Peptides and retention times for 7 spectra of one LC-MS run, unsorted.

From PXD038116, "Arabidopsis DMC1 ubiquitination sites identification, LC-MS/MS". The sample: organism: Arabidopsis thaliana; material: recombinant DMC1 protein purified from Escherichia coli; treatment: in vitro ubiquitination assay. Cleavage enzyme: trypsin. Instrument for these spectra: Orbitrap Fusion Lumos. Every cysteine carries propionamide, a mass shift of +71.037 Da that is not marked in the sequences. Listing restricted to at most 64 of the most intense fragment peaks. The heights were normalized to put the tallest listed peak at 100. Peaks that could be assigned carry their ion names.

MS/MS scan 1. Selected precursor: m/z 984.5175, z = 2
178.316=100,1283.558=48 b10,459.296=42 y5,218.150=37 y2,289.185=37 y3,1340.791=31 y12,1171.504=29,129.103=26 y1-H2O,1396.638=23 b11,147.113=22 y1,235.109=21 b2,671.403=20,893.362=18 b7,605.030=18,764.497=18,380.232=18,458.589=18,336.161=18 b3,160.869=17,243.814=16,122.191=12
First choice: AYTYEHQYNLLLGLAAK
Confidence: 0.99
tR = 63.6 min

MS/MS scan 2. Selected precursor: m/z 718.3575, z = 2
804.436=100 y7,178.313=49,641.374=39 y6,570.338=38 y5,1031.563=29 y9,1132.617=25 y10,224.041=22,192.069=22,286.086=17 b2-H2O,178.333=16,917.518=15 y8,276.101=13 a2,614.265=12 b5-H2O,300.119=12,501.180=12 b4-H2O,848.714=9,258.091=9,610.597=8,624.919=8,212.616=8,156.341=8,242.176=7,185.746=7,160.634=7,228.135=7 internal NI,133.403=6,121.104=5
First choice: ECTNIYAPLANR
Confidence: 0.99
tR = 42.3 min

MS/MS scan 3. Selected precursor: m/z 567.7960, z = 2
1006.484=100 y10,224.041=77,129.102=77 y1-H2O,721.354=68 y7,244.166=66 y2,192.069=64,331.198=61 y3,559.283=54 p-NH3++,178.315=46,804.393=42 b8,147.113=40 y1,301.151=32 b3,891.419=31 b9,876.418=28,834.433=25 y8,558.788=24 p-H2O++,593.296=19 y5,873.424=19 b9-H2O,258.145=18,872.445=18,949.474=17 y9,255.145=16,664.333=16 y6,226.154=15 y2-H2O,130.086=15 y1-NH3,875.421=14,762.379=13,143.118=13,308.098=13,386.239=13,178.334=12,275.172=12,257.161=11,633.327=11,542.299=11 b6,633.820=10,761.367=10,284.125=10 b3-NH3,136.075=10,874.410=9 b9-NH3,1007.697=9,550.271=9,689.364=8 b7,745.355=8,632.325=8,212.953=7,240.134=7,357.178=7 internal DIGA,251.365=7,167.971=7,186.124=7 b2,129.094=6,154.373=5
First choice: KGDIGAFDSPK
Confidence: 0.99
tR = 26.2 min

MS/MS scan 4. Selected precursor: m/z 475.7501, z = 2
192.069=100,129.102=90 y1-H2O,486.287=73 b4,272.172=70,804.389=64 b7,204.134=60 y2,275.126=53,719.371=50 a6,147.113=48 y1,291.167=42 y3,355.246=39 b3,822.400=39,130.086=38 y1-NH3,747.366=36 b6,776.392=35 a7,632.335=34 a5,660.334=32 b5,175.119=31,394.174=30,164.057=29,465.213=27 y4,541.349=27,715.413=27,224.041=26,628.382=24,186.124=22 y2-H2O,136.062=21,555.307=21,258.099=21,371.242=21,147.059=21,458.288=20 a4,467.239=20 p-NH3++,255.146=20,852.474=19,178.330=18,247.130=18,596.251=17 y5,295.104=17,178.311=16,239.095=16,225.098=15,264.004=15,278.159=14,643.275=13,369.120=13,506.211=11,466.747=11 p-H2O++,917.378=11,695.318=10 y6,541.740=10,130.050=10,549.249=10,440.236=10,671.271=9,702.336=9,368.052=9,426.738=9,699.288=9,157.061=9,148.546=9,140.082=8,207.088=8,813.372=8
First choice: RVVMCSGK
Confidence: 0.99
tR = 12.1 min

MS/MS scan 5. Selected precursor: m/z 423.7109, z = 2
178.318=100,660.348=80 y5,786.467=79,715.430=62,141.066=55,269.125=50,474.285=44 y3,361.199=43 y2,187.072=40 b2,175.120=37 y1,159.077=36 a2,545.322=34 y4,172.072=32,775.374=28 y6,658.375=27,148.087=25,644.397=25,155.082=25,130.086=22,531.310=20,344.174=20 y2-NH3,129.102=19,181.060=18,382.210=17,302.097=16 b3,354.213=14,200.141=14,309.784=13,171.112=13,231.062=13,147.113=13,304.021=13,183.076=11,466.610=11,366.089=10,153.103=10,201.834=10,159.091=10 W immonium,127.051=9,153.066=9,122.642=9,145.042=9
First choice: ADDALWR
Confidence: 0.99
tR = 34.5 min

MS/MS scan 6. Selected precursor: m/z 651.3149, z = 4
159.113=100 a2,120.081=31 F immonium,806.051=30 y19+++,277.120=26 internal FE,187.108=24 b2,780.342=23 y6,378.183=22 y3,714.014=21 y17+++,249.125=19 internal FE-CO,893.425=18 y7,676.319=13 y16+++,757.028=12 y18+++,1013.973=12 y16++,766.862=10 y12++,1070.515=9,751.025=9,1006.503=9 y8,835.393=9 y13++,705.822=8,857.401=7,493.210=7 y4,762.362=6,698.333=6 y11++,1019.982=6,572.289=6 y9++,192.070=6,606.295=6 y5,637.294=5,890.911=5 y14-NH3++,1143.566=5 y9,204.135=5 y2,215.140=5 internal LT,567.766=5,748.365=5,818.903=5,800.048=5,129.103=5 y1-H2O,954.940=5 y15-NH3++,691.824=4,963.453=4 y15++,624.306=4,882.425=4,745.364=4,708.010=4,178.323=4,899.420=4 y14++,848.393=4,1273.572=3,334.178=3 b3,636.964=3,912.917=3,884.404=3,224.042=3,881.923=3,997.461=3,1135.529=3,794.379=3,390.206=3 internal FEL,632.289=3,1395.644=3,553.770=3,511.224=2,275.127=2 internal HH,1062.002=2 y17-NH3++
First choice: SVFELTQQHHHDHLICLDCGK
Confidence: 0.99
tR = 43.5 min

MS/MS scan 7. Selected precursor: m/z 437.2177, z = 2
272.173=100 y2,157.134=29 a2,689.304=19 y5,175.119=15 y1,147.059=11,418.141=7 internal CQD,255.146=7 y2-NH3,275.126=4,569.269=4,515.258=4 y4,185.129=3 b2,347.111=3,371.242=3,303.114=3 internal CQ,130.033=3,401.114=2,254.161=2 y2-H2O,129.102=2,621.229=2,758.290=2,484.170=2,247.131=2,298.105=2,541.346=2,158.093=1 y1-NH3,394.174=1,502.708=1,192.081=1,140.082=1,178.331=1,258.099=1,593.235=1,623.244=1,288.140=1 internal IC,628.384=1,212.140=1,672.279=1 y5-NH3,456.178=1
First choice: AICQDPR
Confidence: 0.95
tR = 16.1 min